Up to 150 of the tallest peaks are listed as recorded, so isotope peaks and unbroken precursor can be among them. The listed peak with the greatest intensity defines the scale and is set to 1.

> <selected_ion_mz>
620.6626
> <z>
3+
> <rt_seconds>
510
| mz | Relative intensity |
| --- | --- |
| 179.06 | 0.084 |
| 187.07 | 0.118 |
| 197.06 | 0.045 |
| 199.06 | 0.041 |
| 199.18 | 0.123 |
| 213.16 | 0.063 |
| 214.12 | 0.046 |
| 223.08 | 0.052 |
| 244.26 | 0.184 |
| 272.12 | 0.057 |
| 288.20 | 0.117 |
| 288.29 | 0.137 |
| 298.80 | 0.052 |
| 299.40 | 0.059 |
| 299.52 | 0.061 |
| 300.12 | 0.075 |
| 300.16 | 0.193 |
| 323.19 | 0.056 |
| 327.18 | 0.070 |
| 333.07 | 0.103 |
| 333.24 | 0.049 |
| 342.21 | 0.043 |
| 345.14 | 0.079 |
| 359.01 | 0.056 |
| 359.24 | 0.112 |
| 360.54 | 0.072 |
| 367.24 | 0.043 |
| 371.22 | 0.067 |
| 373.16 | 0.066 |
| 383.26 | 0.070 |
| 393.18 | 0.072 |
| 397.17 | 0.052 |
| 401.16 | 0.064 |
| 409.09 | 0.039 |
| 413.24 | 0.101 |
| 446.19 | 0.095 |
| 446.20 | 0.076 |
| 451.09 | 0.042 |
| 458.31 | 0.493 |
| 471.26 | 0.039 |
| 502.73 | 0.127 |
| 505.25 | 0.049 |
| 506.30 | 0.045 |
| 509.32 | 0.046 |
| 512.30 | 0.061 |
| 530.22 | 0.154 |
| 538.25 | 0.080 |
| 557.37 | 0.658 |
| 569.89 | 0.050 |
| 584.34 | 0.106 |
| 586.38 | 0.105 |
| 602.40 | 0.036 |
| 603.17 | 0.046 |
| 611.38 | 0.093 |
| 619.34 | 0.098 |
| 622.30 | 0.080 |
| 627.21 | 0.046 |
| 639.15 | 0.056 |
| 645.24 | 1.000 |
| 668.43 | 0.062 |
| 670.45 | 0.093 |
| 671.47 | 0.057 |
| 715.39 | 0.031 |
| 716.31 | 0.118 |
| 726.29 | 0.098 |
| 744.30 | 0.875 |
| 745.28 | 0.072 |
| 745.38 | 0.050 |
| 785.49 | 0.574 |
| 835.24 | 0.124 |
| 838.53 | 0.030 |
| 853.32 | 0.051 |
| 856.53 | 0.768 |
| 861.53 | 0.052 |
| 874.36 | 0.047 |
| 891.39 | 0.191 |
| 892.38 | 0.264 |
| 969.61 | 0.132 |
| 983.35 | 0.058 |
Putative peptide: (+26.02)-SGETEDVFIADLVVALR
Estimated confidence: fairly high, 85%
Mods: an acetaldehyde adduct on the N-terminus; Share of listed intensity explained: 58%; Bonds covered: 13 of 16; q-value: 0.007; Species: Plasmodium falciparum; Precursor neutral mass: 1858.966 Da; Residues the ladder does not order: S1-E3, L16-R17
Peak assignments: int(LV) 213.16, a3 272.12, y2 288.20, b3 300.12, y3-NH3 342.21, y3 359.24, b4 401.16, int(IADL) 413.24, y4 458.31, b5 530.22, y5 557.37, b6-H2O 627.21, b6 645.24, y6 670.45, a7 716.31, b7-H2O 726.29, b7 744.30, y7 785.49, y8-H2O 838.53, y8 856.53, b8 891.39, y9 969.61

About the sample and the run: The sample was sourced from Plasmodium falciparum 3D7. Conditions of this sample: strain: 3D7. The protease used was trypsin. For these measurements the instrument was impact II.